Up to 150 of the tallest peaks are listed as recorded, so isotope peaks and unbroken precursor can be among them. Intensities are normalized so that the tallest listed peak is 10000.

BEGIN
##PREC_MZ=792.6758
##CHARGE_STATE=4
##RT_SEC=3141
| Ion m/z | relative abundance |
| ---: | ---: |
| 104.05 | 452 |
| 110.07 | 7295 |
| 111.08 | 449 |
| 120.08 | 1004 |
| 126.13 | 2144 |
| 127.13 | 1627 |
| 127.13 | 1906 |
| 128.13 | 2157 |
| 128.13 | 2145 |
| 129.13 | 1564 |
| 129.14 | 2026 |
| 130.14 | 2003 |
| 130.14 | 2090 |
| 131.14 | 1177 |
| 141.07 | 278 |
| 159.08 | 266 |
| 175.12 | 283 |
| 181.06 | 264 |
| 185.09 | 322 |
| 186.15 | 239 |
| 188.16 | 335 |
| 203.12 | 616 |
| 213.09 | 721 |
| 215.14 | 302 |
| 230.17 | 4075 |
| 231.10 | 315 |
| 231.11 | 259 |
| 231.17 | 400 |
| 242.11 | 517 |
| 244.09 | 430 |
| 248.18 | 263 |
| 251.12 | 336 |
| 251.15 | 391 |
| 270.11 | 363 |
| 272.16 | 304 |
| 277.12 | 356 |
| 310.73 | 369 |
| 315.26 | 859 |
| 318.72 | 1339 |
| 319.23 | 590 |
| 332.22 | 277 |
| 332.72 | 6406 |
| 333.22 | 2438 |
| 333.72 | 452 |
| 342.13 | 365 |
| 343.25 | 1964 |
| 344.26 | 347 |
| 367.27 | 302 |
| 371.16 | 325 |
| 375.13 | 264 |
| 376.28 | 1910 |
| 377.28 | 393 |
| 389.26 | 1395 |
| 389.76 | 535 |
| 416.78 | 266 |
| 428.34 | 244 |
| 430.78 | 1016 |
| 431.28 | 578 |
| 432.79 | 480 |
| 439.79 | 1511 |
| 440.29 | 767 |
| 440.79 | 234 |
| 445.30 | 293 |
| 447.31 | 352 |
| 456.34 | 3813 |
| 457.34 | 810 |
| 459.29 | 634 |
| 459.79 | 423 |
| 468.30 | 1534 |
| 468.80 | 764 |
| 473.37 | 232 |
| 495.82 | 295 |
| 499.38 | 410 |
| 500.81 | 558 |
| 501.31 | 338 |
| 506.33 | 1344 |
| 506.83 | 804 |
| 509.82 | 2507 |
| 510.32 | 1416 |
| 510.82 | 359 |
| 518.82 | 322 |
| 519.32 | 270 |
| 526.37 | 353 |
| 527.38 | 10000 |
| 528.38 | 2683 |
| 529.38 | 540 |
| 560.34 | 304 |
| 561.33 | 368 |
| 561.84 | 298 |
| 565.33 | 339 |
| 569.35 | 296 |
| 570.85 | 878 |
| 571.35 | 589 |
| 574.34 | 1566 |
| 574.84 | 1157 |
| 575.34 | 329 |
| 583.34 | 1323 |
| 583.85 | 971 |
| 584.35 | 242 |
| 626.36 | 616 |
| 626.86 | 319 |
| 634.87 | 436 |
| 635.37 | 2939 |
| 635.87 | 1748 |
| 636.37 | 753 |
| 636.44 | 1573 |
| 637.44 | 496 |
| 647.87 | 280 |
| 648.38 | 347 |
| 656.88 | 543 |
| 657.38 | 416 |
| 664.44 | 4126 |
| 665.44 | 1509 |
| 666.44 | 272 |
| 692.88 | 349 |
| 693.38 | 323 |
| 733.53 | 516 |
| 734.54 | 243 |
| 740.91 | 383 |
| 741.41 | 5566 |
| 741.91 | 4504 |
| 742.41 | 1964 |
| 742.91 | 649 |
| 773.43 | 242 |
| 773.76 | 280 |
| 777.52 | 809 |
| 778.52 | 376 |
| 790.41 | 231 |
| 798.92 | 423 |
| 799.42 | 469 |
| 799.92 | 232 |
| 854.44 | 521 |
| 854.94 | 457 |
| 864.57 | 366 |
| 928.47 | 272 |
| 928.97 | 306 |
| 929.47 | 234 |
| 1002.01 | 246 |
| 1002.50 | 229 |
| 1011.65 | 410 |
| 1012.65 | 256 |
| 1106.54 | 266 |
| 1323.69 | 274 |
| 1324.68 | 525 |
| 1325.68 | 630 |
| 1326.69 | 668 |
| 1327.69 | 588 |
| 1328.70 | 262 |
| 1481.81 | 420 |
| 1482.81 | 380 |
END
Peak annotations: 376.28 [y1 +K[TMT6plex]] | 733.53 [y2 +K[TMT6plex]] | 367.27 [y2^2] | 864.57 [y3 +M] | 432.79 [y3^2] | 1011.65 [y4 +F] | 506.33 [y4^2] | 570.85 [y5^2 +E] | 635.37 [y6^2 +E] | 692.88 [y7^2 +D] | 1481.81 [y8 +P] | 741.41 [y8^2] | 798.92 [y9^2 +D] | 928.47 [y11^2 +MQ] | 1002.01 [y12^2 +F] | 343.25 [b1 +[TMT6plex]-I] | 456.34 [b2 +L] | 527.38 [b3 +A] | 664.44 [b4 +H] | 332.72 [b4^2] | 777.52 [b5 +L] | 389.26 [b5^2] | 439.79 [b6^2 +T] | 468.30 [b7^2 +G] | 518.82 [b8^2 +T] | 583.34 [b9^2 +E] | 656.88 [b10^2 +F] | 561.84 [y5-18^2] | 626.36 [y6-18^2] | 790.41 [y9-17^2] | 854.44 [y10-17^2] | 430.78 [b6-18^2] | 459.29 [b7-18^2] | 509.82 [b8-18^2] | 574.34 [b9-18^2] | 647.87 [b10-18^2] | 315.26 [a1] | 428.34 [a2] | 499.38 [a3] | 636.44 [a4] | 141.07 [TG-18 internal] | 159.08 [TG internal] | 185.09 [DP-28 internal] | 213.09 [DP internal] | 215.14 [LT internal] | 231.10 [TE internal] | 244.09 [QD internal] | 251.15 [HL internal] | 272.16 [LTG internal] | 277.12 [EF internal] | 342.13 [PDE internal] | 375.13 [MQD internal] | 636.37 [FMK[TMT6plex] internal] | 104.05 [imm M] | 110.07 [imm H] | 120.08 [imm F] | 230.17 [whole tag] | 126.13 [reporter] | 127.13 [reporter] | 127.13 [reporter] | 128.13 [reporter] | 128.13 [reporter] | 129.13 [reporter] | 129.14 [reporter] | 130.14 [reporter] | 130.14 [reporter] | 131.14 [reporter] | 111.08 [imm H isotope] | 231.17 [whole tag isotope] | 333.22 [b4^2 isotope] | 333.72 [b4^2 2nd isotope] | 344.26 [b1 isotope] | 377.28 [y1 isotope] | 389.76 [b5^2 isotope] | 431.28 [b6-18^2 isotope] | 440.29 [b6^2 isotope] | 440.79 [b6^2 2nd isotope] | 457.34 [b2 isotope] | 459.79 [b7-18^2 isotope] | 468.80 [b7^2 isotope] | 506.83 [y4^2 isotope] | 510.32 [b8-18^2 isotope] | 510.82 [b8-18^2 2nd isotope] | 519.32 [b8^2 isotope] | 528.38 [b3 isotope] | 529.38 [b3 2nd isotope] | 571.35 [y5^2 isotope] | 574.84 [b9-18^2 isotope] | 575.34 [b9-18^2 2nd isotope] | 583.85 [b9^2 isotope] | 584.35 [b9^2 2nd isotope] | 626.86 [y6-18^2 isotope] | 635.87 [y6^2 isotope] | 637.44 [a4 isotope] | 648.38 [b10-18^2 isotope] | 657.38 [b10^2 isotope] | 665.44 [b4 isotope] | 666.44 [b4 2nd isotope] | 693.38 [y7^2 isotope] | 734.54 [y2 isotope] | 741.91 [y8^2 isotope] | 742.41 [y8^2 2nd isotope] | 742.91 [y8^2 3rd isotope] | 778.52 [b5 isotope] | 799.42 [y9^2 isotope] | 799.92 [y9^2 2nd isotope] | 854.94 [y10-17^2 isotope] | 928.97 [y11^2 isotope] | 929.47 [y11^2 2nd isotope] | 1002.50 [y12^2 isotope] | 1012.65 [y4 isotope] | 1482.81 [y8 isotope]
ID: [TMT6plex]-ILAHLTGTEFMQDPDEEFMK[TMT6plex]K[TMT6plex]
ID confidence: 0.99
Theoretical neutral mass: 3166.6651 Da | Precursor mass error: +2.8 ppm | Bonds covered: 19 of 20 | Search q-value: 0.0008 | Protein's organism: Mus musculus | Precursor neutral mass: 3166.674 Da | Order not shown by the fragments: M11-Q12

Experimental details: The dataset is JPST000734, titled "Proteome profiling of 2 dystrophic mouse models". The material is from Mus musculus. Experimental condition: strain: C57BL/6 background; material: tibialis anterior muscle; health: mixed: healthy and Duchenne muscular dystrophy models; time: 80 weeks of age; multiplexed genotypes: wild type, mdx, mdx52 (3 mice each); fraction: IEF fraction 61. Protease for the digest: trypsin. Data were collected with HCD fragmentation on Q Exactive.